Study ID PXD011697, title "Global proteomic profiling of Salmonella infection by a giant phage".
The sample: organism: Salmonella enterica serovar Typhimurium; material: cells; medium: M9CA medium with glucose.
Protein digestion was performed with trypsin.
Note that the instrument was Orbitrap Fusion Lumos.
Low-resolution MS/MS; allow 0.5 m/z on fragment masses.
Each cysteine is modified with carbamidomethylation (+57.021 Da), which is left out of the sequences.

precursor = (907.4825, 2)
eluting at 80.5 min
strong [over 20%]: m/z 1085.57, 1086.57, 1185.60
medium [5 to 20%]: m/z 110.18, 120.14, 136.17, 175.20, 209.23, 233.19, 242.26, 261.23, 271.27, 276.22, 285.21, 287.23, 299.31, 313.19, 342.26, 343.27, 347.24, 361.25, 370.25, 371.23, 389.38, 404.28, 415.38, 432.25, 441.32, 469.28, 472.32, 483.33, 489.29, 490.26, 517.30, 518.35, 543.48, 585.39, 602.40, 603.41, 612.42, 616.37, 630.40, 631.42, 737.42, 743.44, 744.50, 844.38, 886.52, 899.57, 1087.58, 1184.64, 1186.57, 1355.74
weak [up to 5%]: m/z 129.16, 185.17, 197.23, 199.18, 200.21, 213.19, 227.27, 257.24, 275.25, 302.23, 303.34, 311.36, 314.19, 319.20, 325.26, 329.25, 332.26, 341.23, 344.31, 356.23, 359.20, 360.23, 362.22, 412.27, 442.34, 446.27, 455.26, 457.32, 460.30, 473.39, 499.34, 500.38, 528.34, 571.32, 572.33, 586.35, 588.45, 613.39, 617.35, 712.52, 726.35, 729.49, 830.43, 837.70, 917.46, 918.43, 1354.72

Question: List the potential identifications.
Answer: LFAGAGIVPASSPVGEWR
Confidence: secure

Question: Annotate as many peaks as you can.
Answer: 120.14 [immonium F], 175.20 [y1], 233.19 [a2], 261.23 [b2], 332.26 [b3], 361.25 [y2], 362.22 [y2 iso1], 389.38 [b4], 432.25 [a5], 460.30 [b5], 472.32 [y3-H2O], 489.29 [a6], 490.26 [y3], 499.34 [b6-H2O], 517.30 [b6], 602.40 [a7], 612.42 [b7-H2O], 630.40 [b7], 726.35 [y6-NH3], 729.49 [b8], 743.44 [y6], 830.43 [y7], 917.46 [y8], 1085.57 [y10], 1184.64 [y11], 1354.72 [y13]

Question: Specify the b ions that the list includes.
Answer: b2, b3, b4, b5, b6, b7 and b8.